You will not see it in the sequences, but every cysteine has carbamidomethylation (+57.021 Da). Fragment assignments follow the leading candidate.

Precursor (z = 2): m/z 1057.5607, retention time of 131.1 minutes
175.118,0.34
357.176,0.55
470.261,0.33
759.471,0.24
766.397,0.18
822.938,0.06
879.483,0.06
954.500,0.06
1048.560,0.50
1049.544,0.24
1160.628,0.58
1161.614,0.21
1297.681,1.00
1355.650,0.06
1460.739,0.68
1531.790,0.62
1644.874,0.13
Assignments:
y_1 +R 175.118
y_6 759.471
y_10 1160.628
y_11 +H 1297.681
y_12 +Y 1460.739
y_13 +A 1531.790
y_13^2 766.397
y_14 +L 1644.874
y_14^2 822.938
y_15^2 +L 879.483
b_3 +LNE 357.176
b_4 +L 470.261
b_8 954.500
b_12 1355.650
precursor-H2O^2 1048.560
Possible sequences:
1. LNELLAYHTGQDLETIKR - very likely
Formula: C93H152N26O30
Calculated mass: 2113.1168 Da
Precursor error: -4.7 ppm
Share of listed intensity explained: 92%
Bond coverage: 8 of 17
Species: Pseudomonas putida
Precursor neutral mass: 2113.107 Da

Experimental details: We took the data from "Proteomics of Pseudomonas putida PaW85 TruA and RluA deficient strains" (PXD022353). Organism of origin: Pseudomonas putida KT2440. The sample: strain: PaW85 (KT2440 isogenic); material: whole cells; genotype: wild type; medium: M9 glucose + casamino acids; time: mid-log phase. Proteins were cut into peptides with trypsin. Spectrometer: LTQ Orbitrap XL.